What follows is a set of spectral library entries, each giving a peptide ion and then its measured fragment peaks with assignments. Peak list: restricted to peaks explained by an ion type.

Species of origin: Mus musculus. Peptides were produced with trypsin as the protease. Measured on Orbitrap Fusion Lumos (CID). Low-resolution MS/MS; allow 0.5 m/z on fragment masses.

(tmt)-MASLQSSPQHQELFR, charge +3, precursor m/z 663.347
• 415.4 → 40 = y6^2
• 435.3 → 20 = y3
• 501.3 → 17 = b3-18
• 519.2 → 61 = b3
• 528.0 → 100 = y8^2
• 564.2 → 35 = y4
• 571.3 → 29 = y9^2 or b9-18^2
• 614.8 → 19 = y10^2
• 632.4 → 40 = b4
• 649.0 → 30 = b10^2
• 657.5 → 65 = precursor-18^3
• 692.4 → 47 = y5
• 712.9 → 16 = b11^2
• 760.4 → 34 = b5
• 777.7 → 58 = b12^2
• 829.4 → 64 = y6
• 834.0 → 35 = b13^2
• 847.4 → 20 = b6
• 907.4 → 29 = b14^2
• 934.6 → 60 = b7
• 1054.6 → 80 = y8
Probability correct: 99%

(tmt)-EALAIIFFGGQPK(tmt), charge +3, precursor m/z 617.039
• 421.0 → 9 = b6^2
• 431.9 → 6 = y6^2
• 473.4 → 100 = y2
• 474.3 → 31 = y2 13C
• 494.7 → 64 = b7^2
• 568.2 → 47 = b8^2
• 596.7 → 49 = b9^2
• 625.0 → 14 = b10^2
• 658.5 → 13 = y4
• 680.0 → 7 = b11-18^2
• 689.4 → 36 = b11^2
• 715.5 → 9 = y5
• 727.4 → 9 = b5
• 840.5 → 14 = b6
• 987.6 → 6 = b7
Probability correct: 99%